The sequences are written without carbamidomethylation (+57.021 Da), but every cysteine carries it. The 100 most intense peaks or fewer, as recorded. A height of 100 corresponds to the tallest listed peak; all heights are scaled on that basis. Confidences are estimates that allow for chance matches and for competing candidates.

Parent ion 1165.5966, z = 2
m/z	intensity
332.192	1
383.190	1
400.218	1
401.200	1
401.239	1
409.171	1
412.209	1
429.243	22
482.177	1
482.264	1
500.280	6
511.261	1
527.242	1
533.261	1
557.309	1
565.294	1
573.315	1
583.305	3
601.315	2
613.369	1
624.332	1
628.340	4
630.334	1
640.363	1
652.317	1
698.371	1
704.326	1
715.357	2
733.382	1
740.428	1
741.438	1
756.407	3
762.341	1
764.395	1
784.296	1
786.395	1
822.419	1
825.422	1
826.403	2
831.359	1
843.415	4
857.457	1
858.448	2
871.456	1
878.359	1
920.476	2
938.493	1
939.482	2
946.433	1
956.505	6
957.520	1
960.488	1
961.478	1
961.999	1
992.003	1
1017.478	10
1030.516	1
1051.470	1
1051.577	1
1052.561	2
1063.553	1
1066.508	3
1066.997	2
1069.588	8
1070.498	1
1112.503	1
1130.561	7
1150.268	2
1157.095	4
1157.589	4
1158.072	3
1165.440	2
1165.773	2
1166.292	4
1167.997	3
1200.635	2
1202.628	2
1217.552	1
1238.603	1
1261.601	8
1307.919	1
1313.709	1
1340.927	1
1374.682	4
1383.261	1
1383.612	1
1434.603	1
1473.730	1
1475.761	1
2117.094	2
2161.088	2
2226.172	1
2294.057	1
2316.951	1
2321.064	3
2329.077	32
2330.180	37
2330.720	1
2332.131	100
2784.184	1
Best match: AVTESINQLIMLCTQQAPGQK [99%]
Modifications: only the fixed ones; Matched intensity: 42%; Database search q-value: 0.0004; Precursor neutral mass: 2329.179 Da; Stretches of unproven order: A1-E4, S5-I6, G19-K21
Ions assigned: 332.192 -> y3 | 383.190 -> b4-H2O | 401.200 -> b4 | 429.243 -> y4 | 500.280 -> y5 | 583.305 -> b6-H2O | 601.315 -> b6 | 628.340 -> y6 | 715.357 -> b7 | 756.407 -> y7 | 825.422 -> b8-H2O | 826.403 -> b8-NH3 | 843.415 -> b8 | 857.457 -> y8 | 938.493 -> b9-H2O | 939.482 -> b9-NH3 | 956.505 -> b9 | 1017.478 -> y9 | 1051.577 -> b10-H2O | 1052.561 -> b10-NH3 | 1069.588 -> b10 | 1130.561 -> y10 | 1157.095 -> prec-NH3^2 | 1157.589 -> prec-NH3^2 13C | 1200.635 -> b11 | 1261.601 -> y11 | 1313.709 -> b12 | 1374.682 -> y12 | 1473.730 -> b13 | 2330.180 -> prec

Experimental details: Source organism: Mus musculus. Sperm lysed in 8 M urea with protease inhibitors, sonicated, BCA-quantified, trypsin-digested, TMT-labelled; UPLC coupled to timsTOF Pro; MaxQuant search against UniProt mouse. The sample: material: sperm from caudal epididymis; time: 8 weeks old; multiplexed genotypes: Tmem232 knockout and wild type. Digested with trypsin. Mass spectrometer used: timsTOF Pro. Fragments with a clear isotope pattern were recalculated as singly charged ions.